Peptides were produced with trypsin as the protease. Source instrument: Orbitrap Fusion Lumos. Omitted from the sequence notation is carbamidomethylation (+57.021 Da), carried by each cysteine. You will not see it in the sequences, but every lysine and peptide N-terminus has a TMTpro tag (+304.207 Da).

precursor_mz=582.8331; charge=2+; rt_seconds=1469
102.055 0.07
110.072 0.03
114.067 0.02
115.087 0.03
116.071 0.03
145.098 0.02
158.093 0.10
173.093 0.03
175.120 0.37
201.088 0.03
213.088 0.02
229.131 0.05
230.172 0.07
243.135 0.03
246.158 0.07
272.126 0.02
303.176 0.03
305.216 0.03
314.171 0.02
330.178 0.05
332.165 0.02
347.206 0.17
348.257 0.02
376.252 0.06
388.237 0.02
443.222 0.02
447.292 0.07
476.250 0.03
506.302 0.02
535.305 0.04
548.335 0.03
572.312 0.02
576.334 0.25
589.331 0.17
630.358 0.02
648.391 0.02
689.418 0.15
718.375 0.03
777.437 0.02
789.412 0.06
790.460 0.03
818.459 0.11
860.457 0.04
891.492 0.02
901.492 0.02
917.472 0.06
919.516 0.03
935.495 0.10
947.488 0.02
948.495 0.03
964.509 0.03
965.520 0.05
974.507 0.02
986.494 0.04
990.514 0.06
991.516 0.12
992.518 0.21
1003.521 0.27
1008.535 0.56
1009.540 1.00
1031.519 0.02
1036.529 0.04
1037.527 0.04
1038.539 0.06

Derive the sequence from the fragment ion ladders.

In neutral form, the 2+ precursor at m/z 582.8331 has a mass of 1163.652 Da.

Start at 19.018 (water plus a proton) and follow the y series from the C-terminus:
y1 175.120: +156.102 = R
y2 246.158: +71.038 = A
y3 347.206: +101.048 = T
y4 476.250: +129.044 = E
y5 589.331: +113.081 = L/I
y6 718.375: +129.044 = E
y7 789.412: +71.037 = A
Between the last y ion and the whole peptide (MH+): 375.25 = A with the terminal +304.21

The b series is read from the N-terminus and starts from a proton (1.007):
b1 376.252: +375.245 = A with the terminal +304.21
b2 447.292: +71.040 = A
b3 576.334: +129.042 = E
b4 689.418: +113.084 = L/I
b5 818.459: +129.041 = E
b6 919.516: +101.057 = T
Remainder from the last b ion to MH+ minus water: 227.13 = perhaps A + R, or L/I + N, or Q + V (order unknown)

The matching peptide is AAELETAR; 1163.647 Da is its calculated mass. The mass differences alone cannot distinguish L from I.

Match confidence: high
Ions assigned: 175.12 (y1), 246.16 (y2), 347.21 (y3), 476.25 (y4), 589.33 (y5), 718.38 (y6), 789.41 (y7), 376.25 (b1), 447.29 (b2), 576.33 (b3), 689.42 (b4), 818.46 (b5), 919.52 (b6), 158.09 (y1-NH3), 229.13 (y2-NH3), 330.18 (y3-NH3), 572.31 (y5-NH3), 901.49 (b6-H2O), 348.26 (a1), 548.34 (a3), 314.17 (internal AEL), 102.06 (imm. E), 305.22 (whole tag)